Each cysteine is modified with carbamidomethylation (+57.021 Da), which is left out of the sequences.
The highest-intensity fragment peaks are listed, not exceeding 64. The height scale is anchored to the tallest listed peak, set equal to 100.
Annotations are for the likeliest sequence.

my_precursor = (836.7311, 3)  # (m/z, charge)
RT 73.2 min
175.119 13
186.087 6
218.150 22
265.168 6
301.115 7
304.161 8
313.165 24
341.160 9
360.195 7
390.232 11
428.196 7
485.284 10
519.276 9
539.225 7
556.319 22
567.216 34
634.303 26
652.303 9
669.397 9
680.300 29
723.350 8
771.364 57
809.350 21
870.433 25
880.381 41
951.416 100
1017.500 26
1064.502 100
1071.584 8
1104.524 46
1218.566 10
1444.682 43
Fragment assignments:
218.150  y_2
390.232  y_4
519.276  y_5
634.303  y_6
771.364  y_7
870.433  y_8
1017.500  y_9
1104.524  y_10
1444.682  y_13
186.087  b_2
301.115  b_3
567.216  b_5
680.300  b_6
809.350  b_7
880.381  b_8
951.416  b_9
1064.502  b_10
1218.566  b_12
652.303  a_6
341.160  int PGW
428.196  int PGWS
Top candidate: GQDEHLEAALPGWSFVHDEATAK
Assignment confidence: very strong, 99%
Mods: none
Formula: C111H162N30O37
Precursor mass error: -0.1 ppm
Explained intensity: 84%
Cleavages seen: 17 of 22
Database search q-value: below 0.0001
Residues whose order the peaks leave open: G1-Q2, E4-H5, P11-G12, A20-T21, A22-K23

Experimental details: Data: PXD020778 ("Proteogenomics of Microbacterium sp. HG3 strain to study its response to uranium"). Sample organism: Microbacterium sp. The sample: strain: HG3. The proteins had been digested by trypsin. Acquisition was done on Q Exactive HF.